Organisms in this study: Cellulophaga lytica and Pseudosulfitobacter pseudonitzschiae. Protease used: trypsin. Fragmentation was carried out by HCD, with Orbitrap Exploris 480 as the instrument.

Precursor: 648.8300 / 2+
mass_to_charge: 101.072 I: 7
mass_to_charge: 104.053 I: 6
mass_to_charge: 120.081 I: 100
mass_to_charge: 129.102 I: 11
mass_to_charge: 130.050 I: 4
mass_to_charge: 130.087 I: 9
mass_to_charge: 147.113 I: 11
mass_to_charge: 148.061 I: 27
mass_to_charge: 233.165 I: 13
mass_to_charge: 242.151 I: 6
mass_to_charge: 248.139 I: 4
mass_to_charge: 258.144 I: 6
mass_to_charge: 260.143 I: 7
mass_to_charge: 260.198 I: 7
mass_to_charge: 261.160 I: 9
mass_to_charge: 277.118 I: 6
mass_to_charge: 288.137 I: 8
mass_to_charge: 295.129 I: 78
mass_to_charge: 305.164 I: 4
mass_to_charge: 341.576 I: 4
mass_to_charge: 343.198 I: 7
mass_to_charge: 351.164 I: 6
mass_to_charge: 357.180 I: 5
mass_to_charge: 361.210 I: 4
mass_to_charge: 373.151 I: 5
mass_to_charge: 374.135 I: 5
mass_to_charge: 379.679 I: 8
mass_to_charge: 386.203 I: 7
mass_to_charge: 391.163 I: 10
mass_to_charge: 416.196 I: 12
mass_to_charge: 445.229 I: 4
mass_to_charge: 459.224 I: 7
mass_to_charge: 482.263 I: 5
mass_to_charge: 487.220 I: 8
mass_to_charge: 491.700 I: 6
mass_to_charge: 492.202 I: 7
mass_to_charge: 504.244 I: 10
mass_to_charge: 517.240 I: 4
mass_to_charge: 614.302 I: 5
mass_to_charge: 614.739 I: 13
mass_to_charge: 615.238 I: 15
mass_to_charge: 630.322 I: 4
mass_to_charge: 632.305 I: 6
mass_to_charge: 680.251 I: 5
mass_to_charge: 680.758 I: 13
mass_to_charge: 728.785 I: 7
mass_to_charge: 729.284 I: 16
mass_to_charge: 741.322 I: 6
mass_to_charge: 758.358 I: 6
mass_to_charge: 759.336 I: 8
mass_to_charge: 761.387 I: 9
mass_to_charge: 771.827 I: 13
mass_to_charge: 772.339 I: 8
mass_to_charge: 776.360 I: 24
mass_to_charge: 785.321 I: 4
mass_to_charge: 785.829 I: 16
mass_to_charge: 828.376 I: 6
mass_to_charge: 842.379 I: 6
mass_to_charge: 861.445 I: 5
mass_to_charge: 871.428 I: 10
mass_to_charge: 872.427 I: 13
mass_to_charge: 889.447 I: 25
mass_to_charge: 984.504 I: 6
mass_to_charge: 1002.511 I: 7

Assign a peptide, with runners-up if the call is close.
#1 QFDIQSGLLFE (confidence 0.99)

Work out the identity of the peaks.
| m/z | ion |
|---|---|
| 101.072 | a1 |
| 120.081 | Imm-F |
| 130.050 | y1-H2O |
| 148.061 | y1 |
| 233.165 | internal-LF-CO |
| 242.151 | internal-IQ |
| 248.139 | a2 |
| 258.144 | internal-SGL |
| 261.160 | internal-LF |
| 277.118 | y2-H2O |
| 295.129 | y2 |
| 357.180 | internal-DIQ |
| 373.151 | b3-H2O |
| 374.135 | b3-NH3 |
| 386.203 | internal-IQSG |
| 391.163 | b3 |
| 487.220 | b4-NH3 |
| 504.244 | b4 |
| 614.302 | b5-H2O |
| 632.305 | b5 |
| 759.336 | b7-NH3 |
| 776.360 | b7 |
| 861.445 | a8 |
| 871.428 | b8-H2O |
| 872.427 | b8-NH3 |
| 889.447 | b8 |
| 984.504 | b9-H2O |

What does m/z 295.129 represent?
You are looking at y2 at m/z 295.129, which corresponds to the last 2 residues (FE), charge 1+.

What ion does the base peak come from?
The peak at m/z 120.081 is Imm-F: the immonium ion of phenylalanine.

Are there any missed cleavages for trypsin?
Zero missed sites.